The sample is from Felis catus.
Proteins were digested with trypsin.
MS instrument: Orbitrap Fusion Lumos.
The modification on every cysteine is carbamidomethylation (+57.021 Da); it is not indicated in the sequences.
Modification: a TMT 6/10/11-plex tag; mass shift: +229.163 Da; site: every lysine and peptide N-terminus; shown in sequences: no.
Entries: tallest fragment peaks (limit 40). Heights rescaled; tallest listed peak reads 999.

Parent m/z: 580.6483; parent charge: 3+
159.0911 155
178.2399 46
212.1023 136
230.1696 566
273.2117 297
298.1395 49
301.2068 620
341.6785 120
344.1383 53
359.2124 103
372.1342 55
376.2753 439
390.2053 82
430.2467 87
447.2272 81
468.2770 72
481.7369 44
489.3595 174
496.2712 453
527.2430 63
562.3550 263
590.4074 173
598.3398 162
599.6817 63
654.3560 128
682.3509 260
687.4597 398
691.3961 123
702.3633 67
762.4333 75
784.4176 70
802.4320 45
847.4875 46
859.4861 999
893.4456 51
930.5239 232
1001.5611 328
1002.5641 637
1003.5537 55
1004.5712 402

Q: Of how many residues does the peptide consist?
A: A total of 10 residues.

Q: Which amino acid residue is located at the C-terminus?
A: Lysine, written K.

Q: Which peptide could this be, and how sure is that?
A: EHWPNCPTIK
ID confidence: 99%

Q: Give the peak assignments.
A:
imm. W 159.0911
tag ion 230.1696
b(3)^2 341.6785
b(1) 359.2124
int PNC 372.1342
y(1) 376.2753
b(4)^2 390.2053
b(5)^2 447.2272
a(2) 468.2770
y(2) 489.3595
b(2) 496.2712
b(6)^2 527.2430
y(3) 590.4074
a(3) 654.3560
b(3) 682.3509
y(4) 687.4597
y(5) 847.4875
b(5) 893.4456

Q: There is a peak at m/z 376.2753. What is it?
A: The ion y(1) accounts for m/z 376.2753: the last residue (K), charge 1+.

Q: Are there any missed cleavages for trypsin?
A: Zero missed sites.

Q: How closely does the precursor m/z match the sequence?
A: The calculated m/z comes out at 580.6483, for an error of 0.0 ppm.

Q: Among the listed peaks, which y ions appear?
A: y1, y2, y3, y4 and y5.